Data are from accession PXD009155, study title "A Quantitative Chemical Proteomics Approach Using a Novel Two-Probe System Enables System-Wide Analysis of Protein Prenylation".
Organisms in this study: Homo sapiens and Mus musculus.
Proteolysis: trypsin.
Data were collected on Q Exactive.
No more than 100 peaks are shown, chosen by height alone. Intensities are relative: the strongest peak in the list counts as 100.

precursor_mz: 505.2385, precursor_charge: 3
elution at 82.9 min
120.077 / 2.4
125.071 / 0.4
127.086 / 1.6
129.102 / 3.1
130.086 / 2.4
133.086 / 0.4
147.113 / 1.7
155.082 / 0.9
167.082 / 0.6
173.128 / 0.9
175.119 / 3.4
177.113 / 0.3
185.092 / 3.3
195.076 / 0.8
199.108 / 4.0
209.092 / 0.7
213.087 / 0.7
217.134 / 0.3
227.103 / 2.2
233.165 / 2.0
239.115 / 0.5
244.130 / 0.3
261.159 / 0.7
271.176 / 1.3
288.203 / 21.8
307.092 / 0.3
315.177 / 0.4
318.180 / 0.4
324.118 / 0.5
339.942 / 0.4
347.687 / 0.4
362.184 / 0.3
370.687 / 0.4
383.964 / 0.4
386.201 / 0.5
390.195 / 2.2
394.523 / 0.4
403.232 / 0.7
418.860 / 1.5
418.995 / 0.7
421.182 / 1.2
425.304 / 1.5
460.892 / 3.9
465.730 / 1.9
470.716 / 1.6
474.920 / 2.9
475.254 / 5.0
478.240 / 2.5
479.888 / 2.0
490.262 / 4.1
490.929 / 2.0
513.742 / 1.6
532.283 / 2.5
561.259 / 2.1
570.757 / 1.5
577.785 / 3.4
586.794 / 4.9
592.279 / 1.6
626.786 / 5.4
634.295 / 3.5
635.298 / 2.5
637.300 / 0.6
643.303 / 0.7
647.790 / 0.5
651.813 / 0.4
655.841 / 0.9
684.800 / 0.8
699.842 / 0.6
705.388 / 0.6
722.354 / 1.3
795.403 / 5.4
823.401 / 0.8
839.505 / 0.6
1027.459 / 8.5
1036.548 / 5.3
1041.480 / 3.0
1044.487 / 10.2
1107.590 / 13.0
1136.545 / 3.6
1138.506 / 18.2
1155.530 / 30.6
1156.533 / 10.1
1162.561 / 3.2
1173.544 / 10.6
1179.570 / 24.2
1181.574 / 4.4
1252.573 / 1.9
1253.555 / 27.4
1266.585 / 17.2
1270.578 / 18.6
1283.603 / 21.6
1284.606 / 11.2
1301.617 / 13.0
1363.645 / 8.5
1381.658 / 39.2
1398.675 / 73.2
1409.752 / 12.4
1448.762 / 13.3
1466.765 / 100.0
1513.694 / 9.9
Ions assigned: none
Top hit: unknown